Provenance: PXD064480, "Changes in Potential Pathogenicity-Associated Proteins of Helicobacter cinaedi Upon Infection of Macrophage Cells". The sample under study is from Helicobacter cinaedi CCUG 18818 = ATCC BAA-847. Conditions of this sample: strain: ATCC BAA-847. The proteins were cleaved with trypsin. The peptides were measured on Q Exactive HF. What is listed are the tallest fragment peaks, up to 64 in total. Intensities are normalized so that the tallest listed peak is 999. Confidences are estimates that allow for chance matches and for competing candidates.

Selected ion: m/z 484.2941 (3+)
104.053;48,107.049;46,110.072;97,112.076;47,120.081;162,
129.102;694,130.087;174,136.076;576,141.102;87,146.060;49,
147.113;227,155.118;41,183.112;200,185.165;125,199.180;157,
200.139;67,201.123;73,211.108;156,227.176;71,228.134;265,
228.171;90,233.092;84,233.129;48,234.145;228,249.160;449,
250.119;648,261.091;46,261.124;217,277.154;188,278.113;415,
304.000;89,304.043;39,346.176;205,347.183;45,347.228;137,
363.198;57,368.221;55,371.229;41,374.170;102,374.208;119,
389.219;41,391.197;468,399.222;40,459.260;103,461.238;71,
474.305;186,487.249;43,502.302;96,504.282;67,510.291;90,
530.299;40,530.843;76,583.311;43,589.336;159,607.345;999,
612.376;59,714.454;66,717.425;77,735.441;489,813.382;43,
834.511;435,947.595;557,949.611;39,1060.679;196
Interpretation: INYIIVKPYLSK
Posterior probability: 0.99
Chemical formula: C71H115N15O17; Theoretical neutral mass: 1449.8595 Da; Error: +0.6 ppm; Bonds covered: 10 of 11; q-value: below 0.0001; Species: Helicobacter cinaedi; Residues the ladder does not order: I1-N2
Fragment ions: 607.35 [y(5)+], 129.10 [y(1)-H2O+], 250.12 [int NY-CO], 136.08 [imm(Y)], 947.60 [y(8)+], 735.44 [y(6)+], 391.20 [b(3)+], 249.16 [int YI-CO], 834.51 [y(7)+], 278.11 [int NY], 228.13 [b(2)+], 234.15 [y(2)+], 147.11 [y(1)+], 261.12 [int PY], 183.11 [int LS-H2O], 1060.68 [y(9)+], 277.15 [int YI], 474.31 [y(8)++], 130.09 [y(1)-NH3+], 589.34 [y(5)-H2O+], 199.18 [int II-CO], 211.11 [b(2)-NH3+], 347.23 [y(3)+], 374.21 [int PYL], 374.17 [b(3)-NH3+], 502.30 [int KPYL], 510.29 [y(4)+], 228.17 [int VK], 717.43 [y(6)-H2O+], 530.84 [y(9)++], 201.12 [int LS], 461.24 [int PYLS], 227.18 [int II], 200.14 [a(2)+], 504.28 [b(4)+], 612.38 [y(10)++], 363.20 [a(3)+], 368.22 [y(6)++], 233.13 [int PY-CO], 487.25 [b(4)-NH3+], 389.22 [int KPY]